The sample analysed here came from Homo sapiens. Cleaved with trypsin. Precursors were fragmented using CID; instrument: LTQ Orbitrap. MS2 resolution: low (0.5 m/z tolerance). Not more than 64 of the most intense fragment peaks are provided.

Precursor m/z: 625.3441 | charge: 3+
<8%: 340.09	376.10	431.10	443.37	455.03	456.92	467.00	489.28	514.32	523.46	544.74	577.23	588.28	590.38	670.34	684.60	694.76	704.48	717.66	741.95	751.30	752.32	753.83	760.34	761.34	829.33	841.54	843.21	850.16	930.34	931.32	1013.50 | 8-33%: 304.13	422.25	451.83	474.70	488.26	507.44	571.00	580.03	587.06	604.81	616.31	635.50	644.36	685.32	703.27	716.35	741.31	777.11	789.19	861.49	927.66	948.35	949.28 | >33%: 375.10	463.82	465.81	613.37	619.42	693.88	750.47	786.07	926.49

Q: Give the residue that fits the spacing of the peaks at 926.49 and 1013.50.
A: The interval measures 87.01 and matches serine (S), residue mass 87.03.

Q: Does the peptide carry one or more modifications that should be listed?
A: Yes. Present: a TMT 6/10/11-plex tag on the N-terminus.

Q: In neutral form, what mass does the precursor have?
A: 1873.010 Da. Working: subtract the proton mass 1.00728 from the m/z, then multiply by 3.

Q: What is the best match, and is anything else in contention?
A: [TMT6plex]-SWSLGTSPLEVLAER
How sure: high, 99%

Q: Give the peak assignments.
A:
304.13	y2
375.10	y3
488.26	y4
716.35	y6
829.33	y7
926.49	y8
463.82	y8^2+
1013.50	y9
507.44	y9^2+
590.38	b3
703.27	b4
760.34	b5
861.49	b6
948.35	b7
474.70	b7^2+
523.46	b8^2+
580.03	b9^2+
644.36	b10^2+
693.88	b11^2+
750.47	b12^2+
786.07	b13^2+
465.81	b7-18^2+
571.00	b9-18^2+
635.50	b10-18^2+
741.31	b12-18^2+
777.11	b13-18^2+
685.32	b4-18 or b11-18^2+
619.42	prec-18^3+
376.10	y3 13C
489.28	y4 13C
927.66	y8 13C
949.28	b7 13C

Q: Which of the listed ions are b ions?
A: b3, b4, b5, b6, b7, b8, b9, b10, b11, b12 and b13.